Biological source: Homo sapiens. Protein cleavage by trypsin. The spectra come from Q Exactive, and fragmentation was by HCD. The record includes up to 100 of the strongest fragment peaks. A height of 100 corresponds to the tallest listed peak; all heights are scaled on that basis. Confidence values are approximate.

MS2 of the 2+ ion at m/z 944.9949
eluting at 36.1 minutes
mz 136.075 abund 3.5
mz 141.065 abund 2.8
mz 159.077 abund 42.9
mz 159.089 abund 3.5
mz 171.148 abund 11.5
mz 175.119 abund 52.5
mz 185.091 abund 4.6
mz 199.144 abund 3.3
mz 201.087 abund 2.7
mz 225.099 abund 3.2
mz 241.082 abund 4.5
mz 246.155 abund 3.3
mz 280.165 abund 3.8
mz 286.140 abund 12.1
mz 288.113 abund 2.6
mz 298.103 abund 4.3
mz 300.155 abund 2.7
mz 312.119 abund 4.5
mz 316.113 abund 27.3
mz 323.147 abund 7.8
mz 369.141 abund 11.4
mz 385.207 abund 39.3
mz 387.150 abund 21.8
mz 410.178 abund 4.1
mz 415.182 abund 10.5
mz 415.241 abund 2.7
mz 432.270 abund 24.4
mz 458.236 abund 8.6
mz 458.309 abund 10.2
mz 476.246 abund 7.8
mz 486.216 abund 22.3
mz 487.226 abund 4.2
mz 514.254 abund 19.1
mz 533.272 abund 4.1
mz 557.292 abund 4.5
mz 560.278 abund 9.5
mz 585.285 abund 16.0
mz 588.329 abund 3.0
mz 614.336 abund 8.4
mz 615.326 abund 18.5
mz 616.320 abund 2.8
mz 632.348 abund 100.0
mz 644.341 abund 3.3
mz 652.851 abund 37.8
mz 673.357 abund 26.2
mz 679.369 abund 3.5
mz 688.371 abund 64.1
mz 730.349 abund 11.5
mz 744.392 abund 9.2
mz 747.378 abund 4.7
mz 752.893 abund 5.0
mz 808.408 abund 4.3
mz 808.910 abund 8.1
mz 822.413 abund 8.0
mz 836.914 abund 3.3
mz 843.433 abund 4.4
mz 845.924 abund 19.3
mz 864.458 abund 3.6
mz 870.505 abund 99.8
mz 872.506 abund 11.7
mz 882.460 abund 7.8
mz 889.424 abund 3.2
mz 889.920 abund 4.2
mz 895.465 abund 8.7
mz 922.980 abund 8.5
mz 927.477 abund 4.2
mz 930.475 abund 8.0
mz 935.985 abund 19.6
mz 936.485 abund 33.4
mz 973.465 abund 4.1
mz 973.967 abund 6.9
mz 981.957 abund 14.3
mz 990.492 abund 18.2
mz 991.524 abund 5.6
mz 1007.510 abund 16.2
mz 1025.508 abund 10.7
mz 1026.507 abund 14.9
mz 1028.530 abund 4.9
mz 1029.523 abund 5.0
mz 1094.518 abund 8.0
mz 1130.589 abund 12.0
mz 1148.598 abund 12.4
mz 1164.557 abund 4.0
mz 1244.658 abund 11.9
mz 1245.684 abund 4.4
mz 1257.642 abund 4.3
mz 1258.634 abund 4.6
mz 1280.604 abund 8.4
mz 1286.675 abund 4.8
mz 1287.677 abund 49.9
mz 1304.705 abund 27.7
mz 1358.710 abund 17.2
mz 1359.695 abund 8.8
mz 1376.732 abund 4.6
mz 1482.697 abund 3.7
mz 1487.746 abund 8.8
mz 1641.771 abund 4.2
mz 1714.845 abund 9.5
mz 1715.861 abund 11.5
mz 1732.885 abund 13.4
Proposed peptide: no confident match
Neutral mass: 1887.975 Da